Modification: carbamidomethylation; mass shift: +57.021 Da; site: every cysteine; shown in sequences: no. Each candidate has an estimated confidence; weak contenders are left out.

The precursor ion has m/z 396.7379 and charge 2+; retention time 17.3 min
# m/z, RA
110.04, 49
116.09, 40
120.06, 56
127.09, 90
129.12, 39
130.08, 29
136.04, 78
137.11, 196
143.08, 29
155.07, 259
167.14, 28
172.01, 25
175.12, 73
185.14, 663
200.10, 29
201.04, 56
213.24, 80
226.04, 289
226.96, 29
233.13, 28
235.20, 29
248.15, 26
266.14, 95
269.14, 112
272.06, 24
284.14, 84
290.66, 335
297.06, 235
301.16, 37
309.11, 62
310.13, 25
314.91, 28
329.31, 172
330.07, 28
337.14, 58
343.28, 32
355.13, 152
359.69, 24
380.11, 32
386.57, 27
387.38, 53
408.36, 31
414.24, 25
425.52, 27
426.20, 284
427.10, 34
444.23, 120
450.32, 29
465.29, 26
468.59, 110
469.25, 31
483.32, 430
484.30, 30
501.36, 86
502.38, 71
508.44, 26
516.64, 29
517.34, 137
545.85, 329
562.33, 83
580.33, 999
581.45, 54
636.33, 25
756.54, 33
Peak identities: y1-H2O (137.11); y1 (155.07); a2 (185.14); b2 (213.24); y2-H2O (266.14); y2 (284.14); y6(2+) (290.66); y3-H2O (337.14); y3 (355.13); y4 (426.20); y4 isotope (427.10); y5-H2O (465.29); y5 (483.32); y5 isotope (484.30); y6-H2O (562.33); y6 (580.33); y6 isotope (581.45)
What it could be:
1) VIPGAAEK(+8) (confidence 0.99)
Elemental formula: C29[13C]6H61N7[15N]2O11 | Calculated monoisotopic mass: 791.4633 Da | Explained intensity: 56% | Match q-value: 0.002 | Protein match: Septin-2 (SEPTIN2, Q15019) | Taxon: Homo sapiens | Precursor neutral mass: 791.461 Da

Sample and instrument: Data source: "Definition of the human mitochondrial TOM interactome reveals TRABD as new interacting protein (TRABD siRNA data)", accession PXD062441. Sampled organism(s): Homo sapiens. The sample: strain: HEK293 Flp-In T-REx; material: whole cell lysate; medium: SILAC DMEM high glucose with 10% dialyzed FBS; time: 72 h after siRNA transfection; silac mix: TRABD siRNA versus non-targeting siRNA. The peptides result from digestion with trypsin. Instrument used: Orbitrap Ascend. Fragmentation used: HCD. Fragment masses are of low resolution, good to about 0.5 m/z.